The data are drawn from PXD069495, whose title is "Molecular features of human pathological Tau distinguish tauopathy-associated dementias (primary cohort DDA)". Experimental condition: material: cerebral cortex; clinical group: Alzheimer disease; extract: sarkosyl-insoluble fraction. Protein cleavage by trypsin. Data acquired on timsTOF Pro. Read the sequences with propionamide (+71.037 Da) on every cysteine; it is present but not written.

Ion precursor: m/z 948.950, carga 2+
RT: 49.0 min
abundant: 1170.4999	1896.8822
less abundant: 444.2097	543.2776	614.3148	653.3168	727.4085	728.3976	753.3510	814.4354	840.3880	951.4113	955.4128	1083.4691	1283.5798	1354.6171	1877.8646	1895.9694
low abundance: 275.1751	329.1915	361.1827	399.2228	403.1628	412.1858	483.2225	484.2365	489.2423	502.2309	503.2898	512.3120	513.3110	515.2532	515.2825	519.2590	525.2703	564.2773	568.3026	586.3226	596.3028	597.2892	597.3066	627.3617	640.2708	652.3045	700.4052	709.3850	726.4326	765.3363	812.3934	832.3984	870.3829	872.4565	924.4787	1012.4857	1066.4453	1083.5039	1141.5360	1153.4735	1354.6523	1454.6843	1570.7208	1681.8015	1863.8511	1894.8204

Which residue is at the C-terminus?
R = arginine.

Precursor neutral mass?
It is 1895.885 Da, since (m/z − 1.00728) × 2 gives that value.

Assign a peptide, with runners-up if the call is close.
1. SQIDVALSQDSTYQGER, probability 0.99

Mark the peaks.
- 361.18: y3+
- 399.22: internal-IDVA
- 444.21: b4+
- 489.24: y4+
- 515.28: a5+
- 525.27: b5-H2O+
- 543.28: b5+
- 586.32: a6+
- 596.30: b6-H2O+
- 597.29: b6-NH3+
- 614.31: b6+
- 652.30: y5+
- 709.39: b7-H2O+
- 753.35: y6+
- 814.44: b8+
- 832.40: y15-H2O++
- 840.39: y7+
- 924.48: b9-H2O+
- 955.41: y8+
- 1066.45: y9-NH3+
- 1083.47: y9+
- 1153.47: y10-NH3+
- 1170.50: y10+
- 1283.58: y11+
- 1354.62: y12+
- 1681.80: y15+
- 1896.88: parent+

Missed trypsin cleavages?
Zero.

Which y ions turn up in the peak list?
y3, y4, y5, y6, y7, y8, y9, y10, y11, y12 and y15.